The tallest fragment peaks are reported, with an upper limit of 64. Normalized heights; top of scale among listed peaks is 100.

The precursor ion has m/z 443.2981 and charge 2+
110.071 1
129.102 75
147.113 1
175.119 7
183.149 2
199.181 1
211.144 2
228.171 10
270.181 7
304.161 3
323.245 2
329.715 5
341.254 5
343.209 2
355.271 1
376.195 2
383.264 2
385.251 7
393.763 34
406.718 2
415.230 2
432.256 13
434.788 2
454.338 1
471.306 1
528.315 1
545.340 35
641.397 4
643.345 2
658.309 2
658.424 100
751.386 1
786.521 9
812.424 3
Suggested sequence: VKLLKER (0.99)
PTMs: none
Precursor error: +1.0 ppm
Share of listed intensity explained: 70%
Bond coverage: 6 of 6
Measured neutral mass: 884.582 Da
Order not shown by the fragments: none
Annotated peaks: 175.119: y1 | 304.161: y2 | 432.256: y3 | 545.340: y4 | 658.424: y5 | 329.715: y5^2 | 786.521: y6 | 393.763: y6^2 | 228.171: b2 | 341.254: b3 | 454.338: b4 | 415.230: y3-NH3 | 528.315: y4-NH3 | 641.397: y5-NH3 | 385.251: y6-NH3^2 | 211.144: b2-NH3 | 323.245: b3-H2O | 434.788: parent-NH3^2 | 355.271: int(KLL)
Likely interfering peptide: THREVQPIPEDKPAR, 4+, precursor 443.99. Ions: 343.209: y3 | 471.306: y4 | 751.386: b6 | 812.424: y7

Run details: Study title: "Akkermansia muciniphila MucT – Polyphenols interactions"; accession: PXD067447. Sample: Akkermansia muciniphila ATCC BAA-835. Conditions of this sample: strain: MucT (ATCC BAA-835); material: cells; medium: basal medium; treatment: vehicle control; time: 21 h. The digest was prepared with trypsin. Run on Orbitrap Exploris 480, fragmented with HCD.